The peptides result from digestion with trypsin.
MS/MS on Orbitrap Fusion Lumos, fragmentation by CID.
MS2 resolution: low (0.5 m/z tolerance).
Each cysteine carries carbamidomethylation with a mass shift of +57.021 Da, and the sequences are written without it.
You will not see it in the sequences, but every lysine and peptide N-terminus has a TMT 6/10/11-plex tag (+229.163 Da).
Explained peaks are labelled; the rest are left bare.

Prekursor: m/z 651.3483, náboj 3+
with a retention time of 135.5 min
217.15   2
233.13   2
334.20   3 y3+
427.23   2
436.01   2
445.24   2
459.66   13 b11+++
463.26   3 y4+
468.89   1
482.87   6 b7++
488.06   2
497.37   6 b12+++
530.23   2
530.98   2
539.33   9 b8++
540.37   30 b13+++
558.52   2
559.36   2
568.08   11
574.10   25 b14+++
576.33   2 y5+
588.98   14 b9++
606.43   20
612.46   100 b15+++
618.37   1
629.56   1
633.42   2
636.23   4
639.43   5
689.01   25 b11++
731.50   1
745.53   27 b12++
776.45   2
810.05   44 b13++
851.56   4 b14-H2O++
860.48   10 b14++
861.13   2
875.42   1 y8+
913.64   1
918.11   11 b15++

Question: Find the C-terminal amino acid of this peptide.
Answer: Valine, written V.

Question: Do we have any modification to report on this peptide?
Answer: Nope.

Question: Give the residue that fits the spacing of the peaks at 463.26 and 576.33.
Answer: The difference is 113.07, which corresponds to leucine or isoleucine (L/I), residue mass 113.08.

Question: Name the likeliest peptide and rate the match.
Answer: DRPSAAHIVEALETDV
Assignment confidence: confident, 99%

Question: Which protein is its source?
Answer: Lymphokine-activated killer T-cell-originated protein kinase (PBK, Q96KB5), residues 307 to 322.

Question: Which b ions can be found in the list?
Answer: b7, b8, b9, b11, b12, b13, b14 and b15.

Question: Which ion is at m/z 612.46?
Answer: What appears at m/z 612.46 is b15+++, namely the first 15 residues (DRPSAAHIVEALETD), charge 3+.

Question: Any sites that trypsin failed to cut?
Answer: There are none.